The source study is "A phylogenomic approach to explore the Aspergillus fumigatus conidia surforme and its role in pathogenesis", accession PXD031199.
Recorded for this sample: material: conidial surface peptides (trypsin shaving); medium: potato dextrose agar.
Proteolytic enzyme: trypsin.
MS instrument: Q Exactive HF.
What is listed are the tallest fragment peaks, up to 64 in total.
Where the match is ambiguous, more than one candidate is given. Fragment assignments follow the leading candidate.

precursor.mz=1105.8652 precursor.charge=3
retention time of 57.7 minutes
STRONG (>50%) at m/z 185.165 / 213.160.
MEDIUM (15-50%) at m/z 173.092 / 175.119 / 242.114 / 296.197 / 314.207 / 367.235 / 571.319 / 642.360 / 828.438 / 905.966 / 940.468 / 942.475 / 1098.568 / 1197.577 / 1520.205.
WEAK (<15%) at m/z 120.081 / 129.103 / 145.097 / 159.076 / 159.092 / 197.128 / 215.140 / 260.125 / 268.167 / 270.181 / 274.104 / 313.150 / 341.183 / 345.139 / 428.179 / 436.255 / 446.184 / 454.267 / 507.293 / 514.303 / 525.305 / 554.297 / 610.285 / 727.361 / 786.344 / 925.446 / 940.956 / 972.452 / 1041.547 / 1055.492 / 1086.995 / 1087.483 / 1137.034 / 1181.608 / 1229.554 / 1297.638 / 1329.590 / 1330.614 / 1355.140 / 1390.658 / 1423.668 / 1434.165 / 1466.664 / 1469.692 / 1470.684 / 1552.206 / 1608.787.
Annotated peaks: 185.165 a2; 213.160 b2; 571.319 y5; 175.119 y1; 296.197 b3-H2O; 314.207 b3; 942.475 y8; 642.360 y6; 173.092 internal-TA; 1197.577 y21-CH4SO++; 1098.568 y10; 367.235 b4-H2O; 242.114 internal-TAS-H2O; 828.438 y7; 514.303 y4; 145.097 internal-TA-CO; 197.128 internal-IT-H2O; 274.104 internal-SAD; 1470.684 y13-NH3; 260.125 internal-TAS; 215.140 internal-IT; 554.297 y5-NH3; 1608.787 y15-CH4SO; 159.076 internal-AS; 1181.608 y11-CH4SO; 1229.554 y21++; 454.267 b5-H2O; 727.361 b8-H2O; 159.092 imm(W); 972.452 y17++; 268.167 internal-GPI; 1469.692 y13-H2O; 525.305 b6-H2O; 925.446 y8-NH3; 1552.206 y28++; 345.139 internal-ASAD; 1041.547 y9; 1086.995 y19++
Possible sequences:
- VITASADSIWVNDRDANNQM[Oxidation]GVNWAGPIER 90%
Formula: C141H219N43O48S | Calculated monoisotopic mass: 3314.5738 Da | Intensity explained: 72% | Backbone bonds with an ion: 13 of 29 | Protein: Glycosyl hydrolase, putative (AFUA_2G00680, Q4WIT8) | Observed mass: 3314.574 Da | Order taken from the database: V1-I2, A4-I9, W10-V11, N12-D13, R14-M20, P27-E29